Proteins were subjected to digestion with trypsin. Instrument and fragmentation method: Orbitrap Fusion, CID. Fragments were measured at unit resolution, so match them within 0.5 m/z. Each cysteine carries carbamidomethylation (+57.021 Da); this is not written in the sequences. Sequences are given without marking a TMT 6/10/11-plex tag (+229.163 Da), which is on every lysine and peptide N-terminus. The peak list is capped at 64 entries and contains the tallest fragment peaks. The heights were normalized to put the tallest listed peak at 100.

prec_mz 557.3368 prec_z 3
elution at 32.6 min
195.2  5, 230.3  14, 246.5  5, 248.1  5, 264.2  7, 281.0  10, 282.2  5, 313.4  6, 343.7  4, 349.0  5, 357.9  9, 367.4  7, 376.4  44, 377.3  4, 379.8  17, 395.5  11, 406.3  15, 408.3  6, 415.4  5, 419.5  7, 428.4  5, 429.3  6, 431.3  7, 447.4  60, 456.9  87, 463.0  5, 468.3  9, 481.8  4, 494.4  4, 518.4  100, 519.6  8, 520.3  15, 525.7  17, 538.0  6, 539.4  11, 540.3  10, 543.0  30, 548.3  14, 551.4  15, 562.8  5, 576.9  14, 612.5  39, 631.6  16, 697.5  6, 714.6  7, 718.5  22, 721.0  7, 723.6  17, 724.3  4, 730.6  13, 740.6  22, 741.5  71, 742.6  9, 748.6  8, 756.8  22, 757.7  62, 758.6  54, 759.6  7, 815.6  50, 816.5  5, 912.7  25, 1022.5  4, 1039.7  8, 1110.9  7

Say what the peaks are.
281.0 → b3++
376.4 → y1
377.3 → y1 13C
379.8 → b5++
408.3 → y6++
428.4 → b6++
429.3 → y2-H2O
447.4 → y2
456.9 → y7++
518.4 → y3
519.6 → y3 13C
520.3 → b8++
551.4 → prec-H2O+++
576.9 → b9++
612.5 → b10++
631.6 → y4
718.5 → y5
730.6 → a5
741.5 → b5-NH3
742.6 → b5-NH3 13C
815.6 → y6
816.5 → y6 13C
912.7 → y7
1039.7 → b8
1110.9 → y9

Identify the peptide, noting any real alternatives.
SRSPTPPSIAAK - 0.99